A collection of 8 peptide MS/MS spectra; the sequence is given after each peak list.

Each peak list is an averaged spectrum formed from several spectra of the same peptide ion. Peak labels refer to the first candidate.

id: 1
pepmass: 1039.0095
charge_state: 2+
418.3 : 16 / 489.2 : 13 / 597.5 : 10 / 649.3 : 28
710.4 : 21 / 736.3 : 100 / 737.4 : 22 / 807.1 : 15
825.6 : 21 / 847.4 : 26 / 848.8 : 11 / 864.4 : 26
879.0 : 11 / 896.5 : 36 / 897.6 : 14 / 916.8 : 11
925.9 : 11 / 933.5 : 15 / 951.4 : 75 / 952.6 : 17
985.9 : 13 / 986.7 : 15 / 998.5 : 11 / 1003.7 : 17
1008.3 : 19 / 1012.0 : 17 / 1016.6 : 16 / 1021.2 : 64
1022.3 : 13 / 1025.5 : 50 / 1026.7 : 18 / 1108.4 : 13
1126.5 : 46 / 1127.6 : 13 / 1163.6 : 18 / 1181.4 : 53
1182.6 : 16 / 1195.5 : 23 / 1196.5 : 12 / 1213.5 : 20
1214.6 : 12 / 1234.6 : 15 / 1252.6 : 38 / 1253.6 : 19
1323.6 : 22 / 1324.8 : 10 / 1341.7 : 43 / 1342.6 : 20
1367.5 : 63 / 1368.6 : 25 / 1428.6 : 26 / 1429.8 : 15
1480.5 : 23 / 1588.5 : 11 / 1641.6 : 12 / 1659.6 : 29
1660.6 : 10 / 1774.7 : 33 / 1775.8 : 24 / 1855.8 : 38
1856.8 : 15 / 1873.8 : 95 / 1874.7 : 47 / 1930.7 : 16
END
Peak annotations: [(418.3, "y4"), (489.2, "y5"), (597.5, "b5"), (649.3, "y6"), (710.4, "b6"), (736.3, "y7"), (737.4, "y7 iso1"), (825.6, "b7"), (847.4, "y8-NH3"), (864.4, "y8"), (896.5, "b8"), (897.6, "b8 iso1"), (925.9, "y17 2+"), (951.4, "y9"), (952.6, "y9 iso1"), (1025.5, "b9"), (1026.7, "b9 iso1"), (1108.4, "b10-H2O"), (1126.5, "b10"), (1127.6, "b10 iso1"), (1181.4, "y11"), (1182.6, "y11 iso1"), (1195.5, "b11-H2O"), (1213.5, "b11"), (1214.6, "b11 iso1"), (1252.6, "y12"), (1253.6, "y12 iso1"), (1323.6, "b12-H2O"), (1341.7, "b12"), (1342.6, "b12 iso1"), (1367.5, "y13"), (1368.6, "y13 iso1"), (1428.6, "b13"), (1480.5, "y14"), (1588.5, "b14"), (1641.6, "b15-H2O"), (1659.6, "b15"), (1660.6, "b15 iso1"), (1774.7, "b16"), (1775.8, "b16 iso1"), (1855.8, "b17-H2O"), (1873.8, "b17"), (1874.7, "b17 iso1"), (1930.7, "b18")]
Peptide call: LLQELLDAETSQSC[Carbamidomethyl]ADVGK 0.99
Chemical formula: C86H145N23O34S | Backbone bonds with an ion: 15 of 18

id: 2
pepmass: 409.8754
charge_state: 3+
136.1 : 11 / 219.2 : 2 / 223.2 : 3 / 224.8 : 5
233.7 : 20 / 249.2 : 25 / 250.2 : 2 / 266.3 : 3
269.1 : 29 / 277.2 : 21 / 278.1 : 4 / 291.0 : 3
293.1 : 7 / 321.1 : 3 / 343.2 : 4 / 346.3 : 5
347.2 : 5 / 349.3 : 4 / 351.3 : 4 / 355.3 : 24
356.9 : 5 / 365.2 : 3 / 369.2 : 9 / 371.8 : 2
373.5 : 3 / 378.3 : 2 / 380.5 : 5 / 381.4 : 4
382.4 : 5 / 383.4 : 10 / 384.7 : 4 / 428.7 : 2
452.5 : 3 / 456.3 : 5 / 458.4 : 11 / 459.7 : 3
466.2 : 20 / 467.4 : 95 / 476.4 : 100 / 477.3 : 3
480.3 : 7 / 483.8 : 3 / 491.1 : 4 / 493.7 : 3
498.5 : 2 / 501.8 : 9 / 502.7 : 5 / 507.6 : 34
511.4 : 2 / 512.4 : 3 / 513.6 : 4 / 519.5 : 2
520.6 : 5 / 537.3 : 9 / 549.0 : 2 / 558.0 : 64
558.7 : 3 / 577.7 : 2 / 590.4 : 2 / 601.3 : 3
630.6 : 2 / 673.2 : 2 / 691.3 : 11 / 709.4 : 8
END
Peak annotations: [(136.1, "imm Y"), (233.7, "y4 2+"), (249.2, "a2"), (269.1, "y5 2+ or y8-H2O 3+"), (277.2, "b2"), (355.3, "y7 2+"), (369.2, "y3"), (466.2, "y4"), (467.4, "y9-H2O 2+"), (476.4, "y9 2+"), (537.3, "y5"), (558.0, "y10 2+"), (691.3, "b6"), (709.4, "y7")]
Peptide call: IYEIGDAPGHR 0.99
Chemical formula: C54H82N16O17 | Backbone bonds with an ion: 6 of 10

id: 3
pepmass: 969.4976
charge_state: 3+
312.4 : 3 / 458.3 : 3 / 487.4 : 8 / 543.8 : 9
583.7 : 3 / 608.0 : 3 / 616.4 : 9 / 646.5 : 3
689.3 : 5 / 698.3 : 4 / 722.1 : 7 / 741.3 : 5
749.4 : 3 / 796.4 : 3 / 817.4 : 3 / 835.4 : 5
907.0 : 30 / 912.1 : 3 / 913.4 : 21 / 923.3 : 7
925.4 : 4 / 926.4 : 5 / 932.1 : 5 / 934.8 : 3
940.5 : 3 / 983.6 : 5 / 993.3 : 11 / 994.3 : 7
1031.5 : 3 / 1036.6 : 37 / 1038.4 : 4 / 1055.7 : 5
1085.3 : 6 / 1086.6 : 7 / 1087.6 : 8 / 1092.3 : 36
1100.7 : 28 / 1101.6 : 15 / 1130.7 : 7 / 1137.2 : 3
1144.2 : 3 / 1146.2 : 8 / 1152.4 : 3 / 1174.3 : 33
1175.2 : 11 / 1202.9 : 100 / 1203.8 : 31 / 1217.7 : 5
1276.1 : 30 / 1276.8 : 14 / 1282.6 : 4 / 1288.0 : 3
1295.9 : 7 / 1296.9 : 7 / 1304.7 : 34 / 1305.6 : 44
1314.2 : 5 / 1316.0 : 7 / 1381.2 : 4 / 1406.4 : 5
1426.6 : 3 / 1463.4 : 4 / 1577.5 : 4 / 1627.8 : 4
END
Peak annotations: [(487.4, "y4"), (616.4, "y5"), (689.3, "b7-H2O"), (749.4, "y13 2+"), (817.4, "b8-H2O"), (835.4, "b8"), (907.0, "y25-H2O 3+"), (993.3, "y18 2+"), (1036.6, "y19 2+"), (1100.7, "y20 2+"), (1146.2, "b22 2+"), (1174.3, "y21 2+"), (1202.9, "y22 2+"), (1276.1, "y23 2+"), (1304.7, "y24 2+")]
Peptide call: LGQGFGFQSSSAIEAILDKPEDEINLK 0.90
Chemical formula: C129H204N32O44 | Backbone bonds with an ion: 10 of 26

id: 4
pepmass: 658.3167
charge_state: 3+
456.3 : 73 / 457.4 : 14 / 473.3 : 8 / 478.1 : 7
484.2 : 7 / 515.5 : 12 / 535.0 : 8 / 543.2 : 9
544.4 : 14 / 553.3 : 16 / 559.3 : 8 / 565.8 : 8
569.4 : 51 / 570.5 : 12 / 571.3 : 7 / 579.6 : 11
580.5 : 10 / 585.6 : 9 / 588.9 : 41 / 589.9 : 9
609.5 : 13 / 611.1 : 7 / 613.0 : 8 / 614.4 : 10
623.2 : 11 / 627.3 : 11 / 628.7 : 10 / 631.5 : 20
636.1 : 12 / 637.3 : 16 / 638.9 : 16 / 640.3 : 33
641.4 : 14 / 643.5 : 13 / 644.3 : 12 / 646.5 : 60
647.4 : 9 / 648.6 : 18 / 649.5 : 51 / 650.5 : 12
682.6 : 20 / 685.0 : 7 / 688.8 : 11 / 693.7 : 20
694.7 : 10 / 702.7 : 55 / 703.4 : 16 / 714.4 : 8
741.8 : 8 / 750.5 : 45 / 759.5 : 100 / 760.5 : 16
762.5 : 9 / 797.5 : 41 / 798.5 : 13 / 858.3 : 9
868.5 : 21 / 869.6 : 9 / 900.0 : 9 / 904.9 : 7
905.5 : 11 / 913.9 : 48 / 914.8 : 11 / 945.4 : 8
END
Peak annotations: [(456.3, "y4"), (457.4, "y4 iso1"), (473.3, "b8 2+"), (553.3, "b9 2+"), (569.4, "y5"), (570.5, "y5 iso1"), (588.9, "b10 2+"), (646.5, "b11 2+"), (682.6, "y6"), (702.7, "b12 2+"), (750.5, "b13-H2O 2+"), (759.5, "b13 2+"), (797.5, "y7"), (798.5, "y7 iso1"), (858.3, "b7"), (868.5, "y8"), (869.6, "y8 iso1"), (913.9, "b16 2+ or y16 2+"), (945.4, "b8")]
Peptide call: M[Oxidation]HELSDESC[Carbamidomethyl]ADILPLVK 0.99
Chemical formula: C83H137N21O30S2 | Backbone bonds with an ion: 7 of 16

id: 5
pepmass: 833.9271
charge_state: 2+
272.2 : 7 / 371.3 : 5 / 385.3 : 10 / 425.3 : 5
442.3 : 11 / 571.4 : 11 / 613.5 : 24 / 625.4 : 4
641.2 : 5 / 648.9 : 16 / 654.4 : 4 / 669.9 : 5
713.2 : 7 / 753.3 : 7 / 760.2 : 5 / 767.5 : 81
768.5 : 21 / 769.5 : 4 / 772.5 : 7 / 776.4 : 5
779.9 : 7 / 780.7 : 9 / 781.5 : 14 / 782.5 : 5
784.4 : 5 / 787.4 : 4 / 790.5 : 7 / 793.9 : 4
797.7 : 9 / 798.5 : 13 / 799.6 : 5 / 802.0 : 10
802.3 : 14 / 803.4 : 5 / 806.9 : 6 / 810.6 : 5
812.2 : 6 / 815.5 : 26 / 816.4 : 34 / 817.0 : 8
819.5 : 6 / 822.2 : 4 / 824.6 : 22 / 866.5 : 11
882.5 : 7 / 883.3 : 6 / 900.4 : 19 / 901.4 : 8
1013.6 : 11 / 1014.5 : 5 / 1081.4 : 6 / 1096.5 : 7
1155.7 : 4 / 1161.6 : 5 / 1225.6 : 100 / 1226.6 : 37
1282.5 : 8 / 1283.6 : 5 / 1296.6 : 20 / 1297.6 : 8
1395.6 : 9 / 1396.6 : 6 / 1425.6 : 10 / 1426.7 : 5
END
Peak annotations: [(272.2, "y2"), (371.3, "b3"), (385.3, "y3"), (442.3, "b4"), (571.4, "y5"), (613.5, "y11 2+"), (648.9, "y12 2+"), (654.4, "b6"), (767.5, "y7"), (768.5, "y7 iso1"), (784.4, "b7-NH3"), (866.5, "y8"), (882.5, "b8-H2O"), (900.4, "b8"), (901.4, "b8 iso1"), (1013.6, "y9"), (1014.5, "y9 iso1"), (1096.5, "b10"), (1225.6, "y11"), (1226.6, "y11 iso1"), (1282.5, "b12"), (1283.6, "b12 iso1"), (1296.6, "y12"), (1297.6, "y12 iso1"), (1395.6, "b13"), (1396.6, "b13 iso1"), (1425.6, "y13"), (1426.7, "y13 iso1")]
Peptide call: LQEAPDM[Oxidation]VPVGELPR 0.99
Chemical formula: C72H119N19O24S | Backbone bonds with an ion: 9 of 14

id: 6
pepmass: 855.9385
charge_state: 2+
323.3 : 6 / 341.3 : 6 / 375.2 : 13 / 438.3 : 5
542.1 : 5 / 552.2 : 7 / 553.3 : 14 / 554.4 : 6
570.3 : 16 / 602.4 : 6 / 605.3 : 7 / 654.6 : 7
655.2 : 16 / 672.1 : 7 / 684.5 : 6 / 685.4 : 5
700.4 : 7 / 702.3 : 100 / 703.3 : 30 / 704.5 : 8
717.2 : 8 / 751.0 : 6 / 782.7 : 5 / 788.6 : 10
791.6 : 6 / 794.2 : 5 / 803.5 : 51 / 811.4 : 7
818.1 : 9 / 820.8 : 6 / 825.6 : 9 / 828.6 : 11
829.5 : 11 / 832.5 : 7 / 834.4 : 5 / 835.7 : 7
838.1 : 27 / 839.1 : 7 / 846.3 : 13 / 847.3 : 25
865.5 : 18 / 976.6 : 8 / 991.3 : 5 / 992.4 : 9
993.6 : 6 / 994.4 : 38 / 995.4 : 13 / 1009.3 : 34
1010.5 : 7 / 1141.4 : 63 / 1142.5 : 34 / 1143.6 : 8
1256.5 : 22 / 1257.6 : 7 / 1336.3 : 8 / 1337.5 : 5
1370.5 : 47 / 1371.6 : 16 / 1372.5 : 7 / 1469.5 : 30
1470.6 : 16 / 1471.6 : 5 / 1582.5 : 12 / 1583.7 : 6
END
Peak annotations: [(323.3, "b3-H2O"), (341.3, "b3"), (375.2, "y3"), (438.3, "b4-NH3"), (542.1, "a5"), (552.2, "b5-H2O"), (553.3, "b5-NH3"), (554.4, "b5-NH3 iso1"), (570.3, "b5"), (605.3, "y5"), (700.4, "b6-NH3"), (702.3, "y6"), (703.3, "y6 iso1"), (717.2, "b6"), (829.5, "b7-NH3"), (846.3, "b7"), (865.5, "y7"), (991.3, "b8-H2O"), (992.4, "b8-NH3"), (993.6, "b8-NH3 iso1"), (994.4, "y8"), (995.4, "y8 iso1"), (1009.3, "b8"), (1141.4, "y9"), (1142.5, "y9 iso1"), (1256.5, "y10"), (1257.6, "y10 iso1"), (1370.5, "y11"), (1371.6, "y11 iso1"), (1469.5, "y12"), (1470.6, "y12 iso1"), (1582.5, "y13"), (1583.7, "y13 iso1")]
Peptide call: KLVNDFEYPTESLR 0.99
Chemical formula: C77H119N19O25 | Backbone bonds with an ion: 10 of 13

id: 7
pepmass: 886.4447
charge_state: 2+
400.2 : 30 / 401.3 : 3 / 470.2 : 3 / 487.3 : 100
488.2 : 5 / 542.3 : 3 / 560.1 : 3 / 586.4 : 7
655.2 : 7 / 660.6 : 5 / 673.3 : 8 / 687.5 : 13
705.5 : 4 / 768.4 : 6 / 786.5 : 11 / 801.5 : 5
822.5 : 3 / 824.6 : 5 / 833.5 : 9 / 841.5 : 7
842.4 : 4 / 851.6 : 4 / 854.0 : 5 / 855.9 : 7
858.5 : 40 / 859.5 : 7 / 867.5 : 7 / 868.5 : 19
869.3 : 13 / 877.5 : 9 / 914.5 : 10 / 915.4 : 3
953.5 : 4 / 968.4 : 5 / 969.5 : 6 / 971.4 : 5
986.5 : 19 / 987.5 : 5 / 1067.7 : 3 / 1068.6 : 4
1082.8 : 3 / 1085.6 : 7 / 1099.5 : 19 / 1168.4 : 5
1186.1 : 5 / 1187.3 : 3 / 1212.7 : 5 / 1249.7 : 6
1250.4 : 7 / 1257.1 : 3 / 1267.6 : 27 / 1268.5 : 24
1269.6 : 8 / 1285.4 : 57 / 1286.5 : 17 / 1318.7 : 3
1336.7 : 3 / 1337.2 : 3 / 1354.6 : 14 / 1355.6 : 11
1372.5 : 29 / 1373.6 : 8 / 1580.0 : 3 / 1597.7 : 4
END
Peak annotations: [(400.2, "y3"), (401.3, "y3 iso1"), (470.2, "y4-NH3"), (487.3, "y4"), (488.2, "y4 iso1"), (542.3, "b5-H2O"), (560.1, "b5"), (586.4, "y5"), (655.2, "b6-H2O"), (673.3, "b6"), (687.5, "y6"), (768.4, "b7-H2O"), (786.5, "b7 or y14 2+"), (801.5, "y7"), (841.5, "y8-NH3"), (842.4, "y8-NH3 iso1"), (858.5, "y8"), (859.5, "y8 iso1"), (877.5, "prec-H2O 2+"), (914.5, "b8"), (915.4, "b8 iso1"), (953.5, "b9-H2O"), (968.4, "y9-H2O"), (969.5, "y9-NH3"), (971.4, "b9"), (986.5, "y9"), (987.5, "y9 iso1"), (1068.6, "b10-NH3"), (1085.6, "b10"), (1099.5, "y10"), (1168.4, "b11-H2O"), (1212.7, "y11"), (1267.6, "b12-H2O"), (1268.5, "b12-H2O iso1"), (1285.4, "b12"), (1286.5, "b12 iso1"), (1354.6, "b13-H2O"), (1372.5, "b13"), (1373.6, "b13 iso1"), (1597.7, "b15")]
Peptide call: SLEDDILQGNTVSPQR 0.99
Chemical formula: C73H122N22O29 | Backbone bonds with an ion: 10 of 15

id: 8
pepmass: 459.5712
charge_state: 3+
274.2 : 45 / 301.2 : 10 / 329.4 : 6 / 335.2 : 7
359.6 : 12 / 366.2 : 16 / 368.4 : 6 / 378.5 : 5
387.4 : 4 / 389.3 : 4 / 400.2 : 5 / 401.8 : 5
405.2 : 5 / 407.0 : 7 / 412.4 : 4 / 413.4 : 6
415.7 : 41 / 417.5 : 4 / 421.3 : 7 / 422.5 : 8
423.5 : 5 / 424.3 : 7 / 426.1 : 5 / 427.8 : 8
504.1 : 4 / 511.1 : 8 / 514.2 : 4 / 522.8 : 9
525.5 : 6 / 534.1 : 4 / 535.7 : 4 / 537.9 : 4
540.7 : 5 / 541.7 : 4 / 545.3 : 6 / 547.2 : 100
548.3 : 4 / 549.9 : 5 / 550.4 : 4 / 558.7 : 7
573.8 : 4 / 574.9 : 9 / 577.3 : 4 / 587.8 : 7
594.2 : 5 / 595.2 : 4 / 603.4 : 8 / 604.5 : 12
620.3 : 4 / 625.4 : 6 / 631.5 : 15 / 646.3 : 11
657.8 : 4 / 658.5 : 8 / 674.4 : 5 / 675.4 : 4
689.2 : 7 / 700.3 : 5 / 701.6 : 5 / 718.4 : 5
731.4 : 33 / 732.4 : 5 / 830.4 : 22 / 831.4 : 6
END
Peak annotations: [(274.2, "y4 2+"), (335.2, "y2"), (366.2, "b6 2+"), (415.7, "b7 2+"), (547.2, "y4"), (548.3, "y4 iso1"), (603.4, "b5"), (646.3, "y5"), (731.4, "b6"), (732.4, "b6 iso1"), (830.4, "b7"), (831.4, "b7 iso1")]
Peptide call: KVEFVQVPDC[Carbamidomethyl]R 0.99
Chemical formula: C60H97N17O18S | Backbone bonds with an ion: 4 of 10

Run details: organism=Schizosaccharomyces pombe. The experiment used CID for fragmentation. Fragment tolerance: 0.5 m/z.